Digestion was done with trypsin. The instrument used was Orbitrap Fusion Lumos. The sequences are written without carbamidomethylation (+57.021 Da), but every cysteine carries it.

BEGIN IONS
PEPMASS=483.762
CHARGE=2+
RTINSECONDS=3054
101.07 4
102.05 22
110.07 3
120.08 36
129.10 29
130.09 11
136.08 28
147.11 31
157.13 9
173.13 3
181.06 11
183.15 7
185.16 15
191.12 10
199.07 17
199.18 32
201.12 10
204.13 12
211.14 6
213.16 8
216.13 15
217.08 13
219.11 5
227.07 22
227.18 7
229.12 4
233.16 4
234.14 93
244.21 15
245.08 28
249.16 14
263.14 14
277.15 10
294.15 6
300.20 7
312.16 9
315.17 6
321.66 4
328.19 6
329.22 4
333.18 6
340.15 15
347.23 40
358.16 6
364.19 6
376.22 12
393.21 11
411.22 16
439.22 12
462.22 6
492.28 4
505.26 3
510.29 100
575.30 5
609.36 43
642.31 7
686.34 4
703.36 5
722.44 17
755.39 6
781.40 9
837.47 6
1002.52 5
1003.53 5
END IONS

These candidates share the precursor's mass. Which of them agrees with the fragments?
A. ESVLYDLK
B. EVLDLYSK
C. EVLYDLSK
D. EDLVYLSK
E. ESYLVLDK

The answer is D.

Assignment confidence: almost certain, 99%
Ions assigned: 102.05 -> a1; 129.10 -> y1-H2O; 130.09 -> y1-NH3; 136.08 -> imm Y; 147.11 -> y1; 173.13 -> LS-CO internal; 185.16 -> LV-CO internal; 201.12 -> LS internal; 213.16 -> LV internal; 216.13 -> y2-H2O; 217.08 -> a2; 227.07 -> b2-H2O; 229.12 -> DL internal; 234.14 -> y2; 245.08 -> b2; 249.16 -> YL-CO internal; 263.14 -> VY internal; 277.15 -> YL internal; 328.19 -> DLV internal; 329.22 -> y3-H2O; 340.15 -> b3-H2O; 347.23 -> y3; 358.16 -> b3; 364.19 -> YLS internal; 376.22 -> LVY internal; 439.22 -> b4-H2O; 492.28 -> y4-H2O; 510.29 -> y4; 609.36 -> y5; 722.44 -> y6; 837.47 -> y7